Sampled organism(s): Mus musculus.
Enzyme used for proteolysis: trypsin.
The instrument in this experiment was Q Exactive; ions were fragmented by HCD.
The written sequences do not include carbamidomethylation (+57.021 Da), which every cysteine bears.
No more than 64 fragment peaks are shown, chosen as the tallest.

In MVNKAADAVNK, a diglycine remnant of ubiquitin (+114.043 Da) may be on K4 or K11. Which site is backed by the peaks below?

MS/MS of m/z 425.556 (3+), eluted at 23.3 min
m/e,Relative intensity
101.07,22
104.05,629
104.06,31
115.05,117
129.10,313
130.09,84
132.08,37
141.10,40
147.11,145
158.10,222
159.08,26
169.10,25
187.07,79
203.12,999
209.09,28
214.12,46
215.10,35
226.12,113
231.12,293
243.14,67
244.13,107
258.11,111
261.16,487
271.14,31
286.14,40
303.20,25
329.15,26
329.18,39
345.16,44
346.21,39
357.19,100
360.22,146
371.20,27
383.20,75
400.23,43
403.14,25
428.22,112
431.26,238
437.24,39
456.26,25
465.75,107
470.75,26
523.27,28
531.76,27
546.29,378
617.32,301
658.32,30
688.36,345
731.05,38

Ion(s) y5+ at 546.29, y6+ at 617.32 and y7+ at 688.36: match for K4, no match for K11. Site: K4. Peptide: MVNK(gg)AADAVNK.

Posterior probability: 99%
Annotation:
Imm-M	104.05
y1-H2O+	129.10
y1-NH3+	130.09
y1+	147.11
int(AD-CO)	159.08
int(AD)	187.07
a2+	203.12
int(VN)	214.12
b2+	231.12
y2-H2O+	243.14
y2-NH3+	244.13
int(AAD)	258.11
y2+	261.16
int(DAV)	286.14
int(AADA)	329.15
b3+	345.16
int(NK(gg))	357.19
y3+	360.22
int(NK(gg)A)	428.22
y4+	431.26
int(VNK(gg))	456.26
y8++	465.75
y5+	546.29
y6+	617.32
y7+	688.36